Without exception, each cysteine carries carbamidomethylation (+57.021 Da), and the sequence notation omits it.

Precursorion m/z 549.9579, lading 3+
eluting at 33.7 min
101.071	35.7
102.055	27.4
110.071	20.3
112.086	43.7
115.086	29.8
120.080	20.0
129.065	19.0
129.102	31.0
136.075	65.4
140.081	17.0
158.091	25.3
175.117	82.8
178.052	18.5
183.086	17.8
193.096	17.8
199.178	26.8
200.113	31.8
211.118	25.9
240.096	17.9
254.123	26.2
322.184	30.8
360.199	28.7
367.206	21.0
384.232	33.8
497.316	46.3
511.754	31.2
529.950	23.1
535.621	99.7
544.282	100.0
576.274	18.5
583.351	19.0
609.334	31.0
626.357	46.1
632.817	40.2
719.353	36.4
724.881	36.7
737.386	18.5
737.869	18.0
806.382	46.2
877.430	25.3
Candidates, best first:
1) (carb)-RAILEQASGYRGQR (low, 40%)
Observed mass: 1646.852 Da
Labelled peaks: y1 +R (175.117), y3 +GQ (360.199), y9++ (511.754), y10++ +E (576.274), y11++ +L (632.817), y13++ +AI (724.881), b1 +(carb)-R (200.113), b3 +AI (384.232), b4 +L (497.316), b5 +E (626.357), y1-NH3 (158.091), y6-NH3 (719.353), y7-NH3 (806.382), y8-NH3 (877.430), b2-NH3 (254.123), b3-NH3 (367.206), b5-NH3 (609.334), precursor-NH3+++ (544.282), Imm-Q (101.071), Imm-E (102.055), Imm-R-NH3 (112.086), Imm-Y (136.075)

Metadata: Sample source (organism): Streptomyces coelicolor A3(2). Sample conditions: strain: A3(2); material: 70S ribosome fraction; genotype: wild type; treatment: untreated. Digestion: trypsin. Tandem mass spectra were obtained on Q Exactive by means of HCD fragmentation.